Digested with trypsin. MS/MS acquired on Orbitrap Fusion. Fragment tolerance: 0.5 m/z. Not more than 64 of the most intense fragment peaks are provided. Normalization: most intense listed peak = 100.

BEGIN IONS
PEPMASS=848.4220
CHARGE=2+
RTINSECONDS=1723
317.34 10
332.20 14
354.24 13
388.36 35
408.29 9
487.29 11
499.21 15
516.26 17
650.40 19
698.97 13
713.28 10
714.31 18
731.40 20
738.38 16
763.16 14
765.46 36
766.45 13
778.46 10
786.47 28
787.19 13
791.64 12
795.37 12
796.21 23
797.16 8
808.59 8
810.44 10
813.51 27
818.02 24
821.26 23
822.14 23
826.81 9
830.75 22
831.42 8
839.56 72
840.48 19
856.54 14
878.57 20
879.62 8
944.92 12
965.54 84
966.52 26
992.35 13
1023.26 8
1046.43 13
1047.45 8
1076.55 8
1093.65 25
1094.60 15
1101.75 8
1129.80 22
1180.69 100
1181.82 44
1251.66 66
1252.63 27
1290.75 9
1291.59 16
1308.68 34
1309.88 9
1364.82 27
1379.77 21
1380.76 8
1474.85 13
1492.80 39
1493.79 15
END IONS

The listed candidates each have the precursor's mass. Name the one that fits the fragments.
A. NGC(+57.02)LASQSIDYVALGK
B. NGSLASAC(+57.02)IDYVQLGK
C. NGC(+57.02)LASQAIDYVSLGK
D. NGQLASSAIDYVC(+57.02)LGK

Option A: NGC(+57.02)LASQSIDYVALGK. Ion types: b and y; matched: 21 for A, 7 for B, 13 for C and 6 for D.

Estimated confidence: 0.99
Fragment annotation: 317.34 = y(3); 388.36 = y(4); 487.29 = y(5); 650.40 = y(6); 765.46 = y(7); 878.57 = y(8); 965.54 = y(9); 1093.65 = y(10); 1180.69 = y(11); 1251.66 = y(12); 1364.82 = y(13); 763.16 = y(14)++; 791.64 = y(15)++; 332.20 = b(3); 516.26 = b(5); 731.40 = b(7); 1046.43 = b(10); 1308.68 = b(12); 1379.77 = b(13); 1492.80 = b(14); 1076.55 = y(10)-NH3; 499.21 = b(5)-NH3; 713.28 = b(7)-H2O; 714.31 = b(7)-NH3; 1291.59 = b(12)-NH3; 1474.85 = b(14)-H2O; 839.56 = precursor-H2O++; 766.45 = y(7) M+1; 879.62 = y(8) M+1; 966.52 = y(9) M+1; 1047.45 = b(10) M+1; 1094.60 = y(10) M+1; 1181.82 = y(11) M+1; 1252.63 = y(12) M+1; 1380.76 = b(13) M+1; 1493.79 = b(14) M+1